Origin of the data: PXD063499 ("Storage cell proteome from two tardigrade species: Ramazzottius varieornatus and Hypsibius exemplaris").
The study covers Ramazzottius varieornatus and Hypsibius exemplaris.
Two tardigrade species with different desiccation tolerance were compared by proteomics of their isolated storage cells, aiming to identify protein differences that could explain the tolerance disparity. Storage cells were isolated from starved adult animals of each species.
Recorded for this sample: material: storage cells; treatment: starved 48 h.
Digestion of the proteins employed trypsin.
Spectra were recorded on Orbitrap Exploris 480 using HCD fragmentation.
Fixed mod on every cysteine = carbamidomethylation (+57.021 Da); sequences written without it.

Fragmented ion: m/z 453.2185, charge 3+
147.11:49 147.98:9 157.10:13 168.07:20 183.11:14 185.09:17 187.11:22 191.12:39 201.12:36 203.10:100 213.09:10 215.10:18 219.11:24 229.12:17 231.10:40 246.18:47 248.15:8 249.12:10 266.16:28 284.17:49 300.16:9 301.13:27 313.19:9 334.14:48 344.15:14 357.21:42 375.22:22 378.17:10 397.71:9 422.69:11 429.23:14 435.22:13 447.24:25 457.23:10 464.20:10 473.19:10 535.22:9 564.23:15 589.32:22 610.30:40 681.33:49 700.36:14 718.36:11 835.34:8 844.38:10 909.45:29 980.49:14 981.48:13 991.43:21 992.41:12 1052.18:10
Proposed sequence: TEFADIAYYHK 99%
Elemental formula: C64H88N14O19 | Matched intensity: 49% | From protein: phenylalanine 4-monooxygenase (BV898_16785, A0A9X6NED0) | Residues: 209-219 | Species: Hypsibius exemplaris | Observed mass: 1356.634 Da | Order not shown by the fragments: T1-E2
Labelled peaks:
* 147.11 = y1
* 203.10 = a2
* 213.09 = b2-H2O
* 231.10 = b2
* 266.16 = y2-H2O
* 284.17 = y2
* 300.16 = internal ADI
* 334.14 = internal FAD
* 378.17 = b3
* 397.71 = y6++
* 429.23 = y3-H2O
* 447.24 = y3
* 464.20 = internal YYH
* 564.23 = b5
* 610.30 = y4
* 681.33 = y5
* 909.45 = y7
* 980.49 = y8